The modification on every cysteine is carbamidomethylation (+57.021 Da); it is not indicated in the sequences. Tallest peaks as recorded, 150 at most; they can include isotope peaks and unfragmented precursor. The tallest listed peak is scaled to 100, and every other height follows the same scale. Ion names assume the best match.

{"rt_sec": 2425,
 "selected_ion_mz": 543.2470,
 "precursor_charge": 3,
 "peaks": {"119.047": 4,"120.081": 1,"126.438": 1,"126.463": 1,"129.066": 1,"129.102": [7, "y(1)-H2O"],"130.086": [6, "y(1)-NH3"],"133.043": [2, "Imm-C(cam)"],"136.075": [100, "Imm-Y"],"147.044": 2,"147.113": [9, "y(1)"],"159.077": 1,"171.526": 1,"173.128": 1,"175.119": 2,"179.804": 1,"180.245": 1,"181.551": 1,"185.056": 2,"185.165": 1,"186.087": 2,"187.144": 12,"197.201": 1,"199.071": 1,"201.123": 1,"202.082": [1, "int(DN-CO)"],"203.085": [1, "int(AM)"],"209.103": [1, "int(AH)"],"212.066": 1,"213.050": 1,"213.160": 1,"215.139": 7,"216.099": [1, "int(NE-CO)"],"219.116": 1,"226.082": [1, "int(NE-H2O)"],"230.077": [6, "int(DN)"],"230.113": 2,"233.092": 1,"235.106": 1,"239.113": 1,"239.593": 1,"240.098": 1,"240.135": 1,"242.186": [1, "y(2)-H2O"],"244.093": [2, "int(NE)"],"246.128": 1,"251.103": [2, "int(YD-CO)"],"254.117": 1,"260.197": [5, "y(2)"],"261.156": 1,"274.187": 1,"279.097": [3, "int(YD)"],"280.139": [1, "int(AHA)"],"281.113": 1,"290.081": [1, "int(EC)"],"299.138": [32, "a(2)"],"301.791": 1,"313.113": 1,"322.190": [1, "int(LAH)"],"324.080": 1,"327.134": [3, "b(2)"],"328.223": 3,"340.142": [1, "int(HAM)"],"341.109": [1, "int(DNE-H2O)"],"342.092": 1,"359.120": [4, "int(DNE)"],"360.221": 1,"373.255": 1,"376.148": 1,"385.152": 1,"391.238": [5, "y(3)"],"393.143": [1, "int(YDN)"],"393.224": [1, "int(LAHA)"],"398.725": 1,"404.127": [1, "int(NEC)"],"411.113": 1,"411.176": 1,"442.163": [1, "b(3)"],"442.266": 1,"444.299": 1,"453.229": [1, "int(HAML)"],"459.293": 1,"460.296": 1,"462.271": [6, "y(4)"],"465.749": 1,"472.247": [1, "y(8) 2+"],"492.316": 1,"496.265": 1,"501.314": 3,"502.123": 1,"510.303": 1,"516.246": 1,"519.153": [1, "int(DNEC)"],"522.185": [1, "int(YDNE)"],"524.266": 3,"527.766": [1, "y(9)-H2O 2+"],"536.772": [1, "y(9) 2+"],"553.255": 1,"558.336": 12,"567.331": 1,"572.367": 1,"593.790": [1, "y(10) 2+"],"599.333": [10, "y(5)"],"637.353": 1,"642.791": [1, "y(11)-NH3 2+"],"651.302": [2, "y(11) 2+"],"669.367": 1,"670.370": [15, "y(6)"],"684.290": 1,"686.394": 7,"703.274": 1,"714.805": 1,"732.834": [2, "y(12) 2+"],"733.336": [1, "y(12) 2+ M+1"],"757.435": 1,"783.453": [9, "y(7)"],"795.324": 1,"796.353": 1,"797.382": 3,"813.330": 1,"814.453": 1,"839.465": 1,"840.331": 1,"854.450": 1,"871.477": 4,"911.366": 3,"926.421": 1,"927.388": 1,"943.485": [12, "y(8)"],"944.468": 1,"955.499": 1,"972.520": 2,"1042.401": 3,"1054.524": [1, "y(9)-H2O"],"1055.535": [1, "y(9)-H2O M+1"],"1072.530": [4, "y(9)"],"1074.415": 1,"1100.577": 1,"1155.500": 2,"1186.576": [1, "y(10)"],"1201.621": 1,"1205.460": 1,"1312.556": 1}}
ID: YYDNECLAHAMLK
Match confidence: 0.99
Chemical formula: C71H106N18O22S2
Monoisotopic mass: 1626.7170 Da
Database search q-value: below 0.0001
Protein match: Stress-response A/B barrel domain-containing protein (SMACR_02890, A0A8S8ZNL7)
Protein's organism: Sordaria macrospora
Probably mixed in: TILVTGATGQQGGAVVR/3 at m/z 543.31, with 175.119 y(1) | 215.139 b(2) | 274.187 y(2) | 328.223 b(3) | 373.255 y(3) | 501.314 y(5) | 558.336 y(6) | 686.394 y(7) | 814.453 y(8) | 871.477 y(9) | 972.520 y(10) | 1100.577 y(12) | 1201.621 y(13)

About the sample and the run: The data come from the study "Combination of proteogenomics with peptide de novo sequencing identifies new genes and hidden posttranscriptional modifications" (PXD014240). The sample was sourced from Sordaria macrospora. Experimental condition: strain: R19027 (wild type); genotype: wild type; genome: PRJNA391581; material: mycelium; time: 7 days; medium: BMM liquid medium; method: trypsin digestion, pH 8. Cleaved with trypsin.